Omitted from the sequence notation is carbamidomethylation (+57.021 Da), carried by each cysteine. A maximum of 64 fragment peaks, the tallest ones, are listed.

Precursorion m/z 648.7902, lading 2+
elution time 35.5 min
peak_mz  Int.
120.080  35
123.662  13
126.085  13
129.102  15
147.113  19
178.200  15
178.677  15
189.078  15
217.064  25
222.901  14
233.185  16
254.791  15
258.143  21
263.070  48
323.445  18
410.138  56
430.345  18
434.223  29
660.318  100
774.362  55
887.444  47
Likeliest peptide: M[Oxidation]DFINPESAEK - 99%
Molecular formula: C55H85N13O21S | Precursor error: -3.5 ppm | Explained intensity: 71% | Species: Flavobacterium johnsoniae | Neutral mass: 1295.566 Da | Residues whose order the peaks leave open: M1-D2, P6-E7, S8-E10
Marked peaks: 120.080 [imm. F], 129.102 [y1-H2O], 147.113 [y1], 258.143 [y2-H2O], 263.070 [b2], 410.138 [b3], 434.223 [y4], 660.318 [y6], 774.362 [y7], 887.444 [y8]

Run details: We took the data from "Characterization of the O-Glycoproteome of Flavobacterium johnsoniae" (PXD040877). Species sampled: Flavobacterium johnsoniae UW101. Sample details: strain: UW101; extract: SDS-PAGE gel bands, trypsin digest. Enzyme used for proteolysis: trypsin. These spectra were measured on Orbitrap Fusion Lumos.